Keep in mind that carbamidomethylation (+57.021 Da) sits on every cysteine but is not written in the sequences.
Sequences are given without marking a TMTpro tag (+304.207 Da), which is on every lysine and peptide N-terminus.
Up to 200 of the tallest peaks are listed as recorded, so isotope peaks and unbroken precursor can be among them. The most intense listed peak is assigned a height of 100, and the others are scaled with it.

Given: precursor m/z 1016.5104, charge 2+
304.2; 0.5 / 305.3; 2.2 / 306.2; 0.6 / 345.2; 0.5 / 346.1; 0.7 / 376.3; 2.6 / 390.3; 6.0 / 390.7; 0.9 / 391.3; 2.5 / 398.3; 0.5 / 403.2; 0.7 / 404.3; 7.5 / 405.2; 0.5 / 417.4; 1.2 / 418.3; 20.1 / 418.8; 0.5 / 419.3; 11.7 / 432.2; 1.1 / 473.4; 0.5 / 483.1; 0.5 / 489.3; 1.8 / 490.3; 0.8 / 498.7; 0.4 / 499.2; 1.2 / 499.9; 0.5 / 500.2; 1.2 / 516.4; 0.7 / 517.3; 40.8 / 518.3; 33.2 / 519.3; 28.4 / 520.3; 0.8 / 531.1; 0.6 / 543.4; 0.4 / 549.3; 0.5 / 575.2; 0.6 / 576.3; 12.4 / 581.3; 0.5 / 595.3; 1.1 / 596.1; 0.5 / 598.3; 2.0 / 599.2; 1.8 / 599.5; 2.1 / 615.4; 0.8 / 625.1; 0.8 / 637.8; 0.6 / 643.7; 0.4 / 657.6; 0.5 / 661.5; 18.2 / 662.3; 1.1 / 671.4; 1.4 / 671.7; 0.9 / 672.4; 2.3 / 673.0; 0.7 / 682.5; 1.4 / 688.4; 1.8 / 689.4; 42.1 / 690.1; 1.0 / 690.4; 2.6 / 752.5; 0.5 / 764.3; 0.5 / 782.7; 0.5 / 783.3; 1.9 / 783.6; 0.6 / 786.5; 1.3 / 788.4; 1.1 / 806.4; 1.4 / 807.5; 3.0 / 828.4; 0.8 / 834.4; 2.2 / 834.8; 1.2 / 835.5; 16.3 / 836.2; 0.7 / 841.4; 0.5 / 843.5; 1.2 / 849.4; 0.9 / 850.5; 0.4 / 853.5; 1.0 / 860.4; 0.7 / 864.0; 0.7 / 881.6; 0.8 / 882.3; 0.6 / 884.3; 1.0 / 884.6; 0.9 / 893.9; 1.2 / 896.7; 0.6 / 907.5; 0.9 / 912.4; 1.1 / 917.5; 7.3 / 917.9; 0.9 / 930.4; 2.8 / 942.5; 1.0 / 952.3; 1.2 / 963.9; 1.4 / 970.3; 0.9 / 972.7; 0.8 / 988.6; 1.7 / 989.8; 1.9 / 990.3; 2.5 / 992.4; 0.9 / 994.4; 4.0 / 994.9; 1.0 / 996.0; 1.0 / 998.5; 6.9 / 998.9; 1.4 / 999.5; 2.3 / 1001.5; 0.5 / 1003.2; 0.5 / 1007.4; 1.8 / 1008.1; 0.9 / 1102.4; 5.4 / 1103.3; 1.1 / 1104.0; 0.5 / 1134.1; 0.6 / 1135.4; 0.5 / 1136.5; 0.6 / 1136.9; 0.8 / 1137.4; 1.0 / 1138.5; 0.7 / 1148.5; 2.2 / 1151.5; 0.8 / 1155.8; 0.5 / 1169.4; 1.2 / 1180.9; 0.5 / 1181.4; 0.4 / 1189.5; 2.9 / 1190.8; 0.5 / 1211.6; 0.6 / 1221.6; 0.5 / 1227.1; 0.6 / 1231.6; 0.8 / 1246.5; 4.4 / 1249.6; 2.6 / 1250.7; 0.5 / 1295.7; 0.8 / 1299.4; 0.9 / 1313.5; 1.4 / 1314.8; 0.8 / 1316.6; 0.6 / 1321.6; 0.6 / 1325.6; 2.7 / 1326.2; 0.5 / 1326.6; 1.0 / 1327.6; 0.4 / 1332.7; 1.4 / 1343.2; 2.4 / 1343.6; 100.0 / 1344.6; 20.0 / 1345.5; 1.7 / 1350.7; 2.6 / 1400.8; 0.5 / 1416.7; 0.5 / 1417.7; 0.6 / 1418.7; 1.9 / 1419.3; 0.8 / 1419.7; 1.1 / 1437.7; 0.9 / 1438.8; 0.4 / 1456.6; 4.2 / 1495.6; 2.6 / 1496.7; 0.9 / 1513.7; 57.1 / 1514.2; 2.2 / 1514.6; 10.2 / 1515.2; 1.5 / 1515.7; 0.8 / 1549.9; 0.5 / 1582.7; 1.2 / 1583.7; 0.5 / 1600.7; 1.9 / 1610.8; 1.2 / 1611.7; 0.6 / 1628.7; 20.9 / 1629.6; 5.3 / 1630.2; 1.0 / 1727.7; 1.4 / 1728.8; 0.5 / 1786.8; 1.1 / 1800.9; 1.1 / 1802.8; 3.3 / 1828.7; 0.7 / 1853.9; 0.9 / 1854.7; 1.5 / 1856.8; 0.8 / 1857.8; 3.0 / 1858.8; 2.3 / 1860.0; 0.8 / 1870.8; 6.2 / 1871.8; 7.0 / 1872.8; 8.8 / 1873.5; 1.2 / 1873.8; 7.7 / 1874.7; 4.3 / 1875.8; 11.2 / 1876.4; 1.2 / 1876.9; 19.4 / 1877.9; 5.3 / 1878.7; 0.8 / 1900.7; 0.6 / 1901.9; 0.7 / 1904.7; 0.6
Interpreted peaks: 1102.4 y9, 1189.5 y10, 1246.5 y11, 1343.6 y12, 1456.6 y13, 1513.7 y14, 1628.7 y15, 404.3 b1, 519.3 b2, 576.3 b3, 689.4 b4, 930.4 b7, 1148.5 b9, 1249.6 b10, 1350.7 b11, 1857.8 b15, 998.5 y8-NH3, 1325.6 y12-H2O, 1495.6 y14-H2O, 376.3 a1, 661.5 a4, 405.2 b1 isotope, 520.3 b2 isotope, 1103.3 y9 isotope, 1250.7 b10 isotope, 1344.6 y12 isotope, 1629.6 y15 isotope, 1858.8 b15 isotope
Best candidate: VDGLPGSSMTTSYWAR [99%]
Mods: only the fixed ones; Chemical formula: C83[13C]7H139N21[15N]2O28S; Monoisotopic mass: 2031.0056 Da; Error: +0.3 ppm; Intensity explained: 49%; Source protein: Putative secreted protein (KY5_0310c, A0A291Q1F6); Neutral mass: 2031.006 Da

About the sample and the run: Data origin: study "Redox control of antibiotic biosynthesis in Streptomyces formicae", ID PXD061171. The sample was prepared from Streptomyces formicae. The peptides come from proteins digested with trypsin. The mass spectrometer used was Orbitrap Eclipse, with CID as the fragmentation method. The fragment scans are low resolution (about ±0.5 m/z).